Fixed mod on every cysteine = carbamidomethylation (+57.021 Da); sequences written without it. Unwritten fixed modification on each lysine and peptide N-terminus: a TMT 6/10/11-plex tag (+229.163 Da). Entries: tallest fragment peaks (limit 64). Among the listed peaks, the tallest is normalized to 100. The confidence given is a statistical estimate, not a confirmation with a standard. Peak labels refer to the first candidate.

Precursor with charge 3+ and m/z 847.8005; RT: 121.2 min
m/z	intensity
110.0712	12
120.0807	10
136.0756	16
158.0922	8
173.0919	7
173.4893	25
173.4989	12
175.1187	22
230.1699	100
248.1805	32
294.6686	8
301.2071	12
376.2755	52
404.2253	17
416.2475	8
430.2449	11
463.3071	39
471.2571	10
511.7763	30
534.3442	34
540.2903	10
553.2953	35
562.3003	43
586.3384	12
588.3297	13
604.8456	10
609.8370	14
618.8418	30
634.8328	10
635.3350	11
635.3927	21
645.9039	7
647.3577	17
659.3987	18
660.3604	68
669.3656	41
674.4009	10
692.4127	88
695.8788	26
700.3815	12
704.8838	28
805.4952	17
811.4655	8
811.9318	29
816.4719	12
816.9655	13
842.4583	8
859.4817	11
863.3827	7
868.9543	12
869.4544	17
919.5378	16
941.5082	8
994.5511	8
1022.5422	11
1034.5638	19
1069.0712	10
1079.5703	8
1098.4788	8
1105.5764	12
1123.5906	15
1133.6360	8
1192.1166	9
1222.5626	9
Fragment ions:
y1: 376.2755
y2: 463.3071
y3: 534.3442
y4: 635.3927
y5: 692.4127
y6: 805.4952
y7: 919.5378
y8: 1034.5638
y9: 1133.6360
b3: 588.3297
b3²⁺: 294.6686
b6: 859.4817
b6²⁺: 430.2449
b7: 1022.5422
b7²⁺: 511.7763
b8: 1123.5906
b8²⁺: 562.3003
b9²⁺: 618.8418
b10²⁺: 669.3656
b11²⁺: 704.8838
b13²⁺: 811.9318
b14²⁺: 868.9543
y5-H2O: 674.4009
b6-NH3: 842.4583
b8-H2O: 1105.5764
b8-H2O²⁺: 553.2953
b9-H2O²⁺: 609.8370
b10-H2O²⁺: 660.3604
b11-H2O²⁺: 695.8788
a7: 994.5511
internal TA: 173.0919
imm(Y): 136.0756
whole tag: 230.1699
b14²⁺ iso1: 869.4544
Possible identities: {"RSDTGLYTITAVN(+0.98)NLGTASK": "high"}
PTMs: deamidation on N13; Theoretical neutral mass: 2540.3852 Da; Mass error: -2.2 ppm; Bonds covered: 15 of 19; Neutral mass: 2540.380 Da; Stretches of unproven order: R1-D3, T4-L6

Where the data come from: The analysed material came from Sus scrofa domesticus. For digestion, trypsin was used. Instrument = Orbitrap Fusion; fragmentation = HCD.